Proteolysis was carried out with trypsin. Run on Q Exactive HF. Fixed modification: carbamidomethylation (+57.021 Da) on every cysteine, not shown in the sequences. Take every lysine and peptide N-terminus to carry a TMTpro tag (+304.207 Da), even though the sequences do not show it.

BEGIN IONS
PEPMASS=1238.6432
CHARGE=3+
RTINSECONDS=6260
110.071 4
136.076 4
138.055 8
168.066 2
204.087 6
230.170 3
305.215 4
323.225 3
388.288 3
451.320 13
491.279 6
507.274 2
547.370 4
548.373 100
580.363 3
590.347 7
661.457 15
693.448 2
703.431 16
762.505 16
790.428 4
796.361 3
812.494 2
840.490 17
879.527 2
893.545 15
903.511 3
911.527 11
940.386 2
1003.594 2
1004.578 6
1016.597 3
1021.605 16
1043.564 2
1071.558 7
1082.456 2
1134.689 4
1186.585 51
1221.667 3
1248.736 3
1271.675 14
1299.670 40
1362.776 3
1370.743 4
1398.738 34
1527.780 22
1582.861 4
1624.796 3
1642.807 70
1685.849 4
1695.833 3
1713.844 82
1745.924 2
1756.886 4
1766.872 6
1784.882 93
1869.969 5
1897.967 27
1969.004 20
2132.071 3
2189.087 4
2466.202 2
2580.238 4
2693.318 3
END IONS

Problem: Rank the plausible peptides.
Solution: {"ADVIHACDIVEDAAIAYGYNNIQMTLPK": "secure, 99%"}

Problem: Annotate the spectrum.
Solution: 548.373 is y(2), 1784.882 is b(14), 1713.844 is b(13), 1642.807 is b(12), 1186.585 is b(8), 1299.670 is b(9), 1398.738 is b(10), 1897.967 is b(15), 1527.780 is b(11), 1969.004 is b(16), 840.490 is b(5), 1021.605 is y(6), 703.431 is b(4), 762.505 is y(4), 661.457 is y(3), 893.545 is y(5), 1271.675 is a(9), 451.320 is y(1), 911.527 is b(6), 590.347 is b(3), 1071.558 is b(7), 491.279 is b(2), 1004.578 is y(6)-NH3, 1766.872 is b(14)-H2O, 1869.969 is a(15), 1756.886 is a(14), 1582.861 is y(11), 1370.743 is a(10), 2580.238 is b(21), 1134.689 is y(7), 305.215 is cleaved tag, 136.076 is imm Y, 1685.849 is a(13), 2189.087 is b(18), 110.071 is imm H, 1695.833 is b(13)-H2O, 1362.776 is y(9), 2693.318 is b(22), 2132.071 is b(17), 1248.736 is y(8), 1624.796 is b(12)-H2O, 1745.924 is y(12), 1043.564 is a(7), 2466.202 is b(20), 1003.594 is y(6)-H2O, 812.494 is a(5)

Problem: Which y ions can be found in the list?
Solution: y1, y2, y3, y4, y5, y6, y7, y8, y9, y11 and y12.